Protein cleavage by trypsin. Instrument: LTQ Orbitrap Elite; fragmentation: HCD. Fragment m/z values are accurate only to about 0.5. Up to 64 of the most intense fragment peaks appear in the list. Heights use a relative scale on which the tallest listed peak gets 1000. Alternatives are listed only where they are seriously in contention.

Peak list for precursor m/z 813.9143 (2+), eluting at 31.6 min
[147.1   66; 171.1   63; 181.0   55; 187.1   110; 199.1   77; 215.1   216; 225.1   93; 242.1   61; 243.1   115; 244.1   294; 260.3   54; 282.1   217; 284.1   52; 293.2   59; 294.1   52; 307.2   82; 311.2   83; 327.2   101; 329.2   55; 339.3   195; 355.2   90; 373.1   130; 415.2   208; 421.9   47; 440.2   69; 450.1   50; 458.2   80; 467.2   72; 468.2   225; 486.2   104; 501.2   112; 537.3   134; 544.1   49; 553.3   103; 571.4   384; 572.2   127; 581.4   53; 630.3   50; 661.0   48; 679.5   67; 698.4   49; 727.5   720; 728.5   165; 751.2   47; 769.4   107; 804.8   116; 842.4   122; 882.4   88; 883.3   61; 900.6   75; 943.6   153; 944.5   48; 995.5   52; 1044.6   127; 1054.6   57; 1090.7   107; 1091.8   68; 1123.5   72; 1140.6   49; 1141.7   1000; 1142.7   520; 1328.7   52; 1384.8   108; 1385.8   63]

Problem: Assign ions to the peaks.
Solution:
* 147.1 = y1
* 260.3 = y2
* 373.1 = y3
* 501.2 = y5
* 630.3 = y6
* 727.5 = y7
* 842.4 = y8
* 421.9 = y8^2+
* 943.6 = y9
* 1044.6 = y10
* 1141.7 = y11
* 571.4 = y11^2+
* 1384.8 = y14
* 243.1 = b2
* 486.2 = b5
* 900.6 = b9
* 242.1 = y2-H2O
* 355.2 = y3-H2O
* 1123.5 = y11-H2O
* 225.1 = b2-H2O
* 282.1 = b3-H2O
* 339.3 = b4-H2O
* 468.2 = b5-H2O
* 882.4 = b9-H2O
* 215.1 = a2
* 329.2 = a4
* 458.2 = a5
* 804.8 = parent-H2O^2+
* 728.5 = y7 isotope
* 883.3 = b9-H2O isotope
* 944.5 = y9 isotope
* 1142.7 = y11 isotope
* 1385.8 = y14 isotope

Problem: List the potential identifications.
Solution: ELGGEPTTDPEGAIIK
Conf.: 0.99
Also possible: nothing close